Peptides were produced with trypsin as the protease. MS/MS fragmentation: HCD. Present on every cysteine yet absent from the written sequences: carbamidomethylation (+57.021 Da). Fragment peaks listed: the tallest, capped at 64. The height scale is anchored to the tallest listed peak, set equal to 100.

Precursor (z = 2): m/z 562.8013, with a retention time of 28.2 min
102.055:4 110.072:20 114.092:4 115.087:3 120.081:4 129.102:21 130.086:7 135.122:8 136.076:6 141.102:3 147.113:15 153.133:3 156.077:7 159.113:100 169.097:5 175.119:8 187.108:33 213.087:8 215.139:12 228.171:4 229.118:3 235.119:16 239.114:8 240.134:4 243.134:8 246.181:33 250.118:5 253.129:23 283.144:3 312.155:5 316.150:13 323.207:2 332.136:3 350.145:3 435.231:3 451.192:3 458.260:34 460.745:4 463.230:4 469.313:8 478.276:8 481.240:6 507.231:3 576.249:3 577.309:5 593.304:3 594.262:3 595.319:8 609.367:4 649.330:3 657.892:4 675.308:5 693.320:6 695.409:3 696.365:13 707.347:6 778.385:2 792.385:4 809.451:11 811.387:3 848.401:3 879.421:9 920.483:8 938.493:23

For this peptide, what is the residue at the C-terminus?
K (lysine).

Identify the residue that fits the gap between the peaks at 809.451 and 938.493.
gap=129.042; residue=glutamate (E); residue mass=129.043

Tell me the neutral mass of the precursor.
1123.588 Da, where the mass equals 2 times (m/z − 1.00728).

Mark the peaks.
y1 +K = 147.11 | y2 +V = 246.18 | y4 +PD = 458.26 | y5 +H = 595.32 | y6 +T = 696.37 | y7 +L = 809.45 | y8 +E = 938.49 | b2 +SV = 187.11 | b3 +E = 316.15 | b8 = 879.42 | y1-H2O = 129.10 | y1-NH3 = 130.09 | y2-H2O = 228.17 | y5-H2O = 577.31 | y8-H2O = 920.48 | y8-H2O++ = 460.75 | b2-H2O = 169.10 | b6-H2O = 649.33 | a2 = 159.11 | internal PD = 213.09 | internal LT = 215.14 | internal VE = 229.12 | internal HP = 235.12 | internal TH = 239.11 | internal EL = 243.13 | internal PDV = 312.16 | internal HPD = 350.15 | internal THPD = 451.19 | internal ELTH = 481.24 | Imm-E = 102.06 | Imm-H = 110.07

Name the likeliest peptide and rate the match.
SVELTHPDVK - 0.99

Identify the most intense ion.
m/z 159.113 is a2: the first 2 residues (SV), charge 1+, minus CO.